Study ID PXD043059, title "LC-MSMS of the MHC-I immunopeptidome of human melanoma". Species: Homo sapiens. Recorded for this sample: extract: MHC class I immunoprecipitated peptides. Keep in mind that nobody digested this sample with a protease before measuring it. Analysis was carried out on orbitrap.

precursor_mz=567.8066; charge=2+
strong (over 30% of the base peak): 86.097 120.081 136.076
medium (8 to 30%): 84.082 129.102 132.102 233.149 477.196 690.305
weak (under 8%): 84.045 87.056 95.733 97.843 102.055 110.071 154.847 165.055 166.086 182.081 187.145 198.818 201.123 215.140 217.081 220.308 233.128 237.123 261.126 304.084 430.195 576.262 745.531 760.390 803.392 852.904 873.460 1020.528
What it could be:
1. PYTDVNIVTI	99%
PTMs: none
Elemental formula: C52H83N11O17
Protein match: Isocitrate dehydrogenase [NAD] subunit alpha, mitochondrial (IDH3A, P50213)
Protein positions: 136-145
Observed mass: 1133.599 Da
Residues the ladder does not order: P1-Y2, T3-D4
Ion assignments: 86.097 immonium L/I, 87.056 immonium N, 132.102 y1, 136.076 immonium Y, 201.123 int VT, 215.140 y2-H2O, 217.081 int TD, 233.128 a2, 233.149 y2, 261.126 b2, 430.195 int TDVN, 477.196 b4, 576.262 b5, 690.305 b6, 803.392 b7, 1020.528 y9-NH3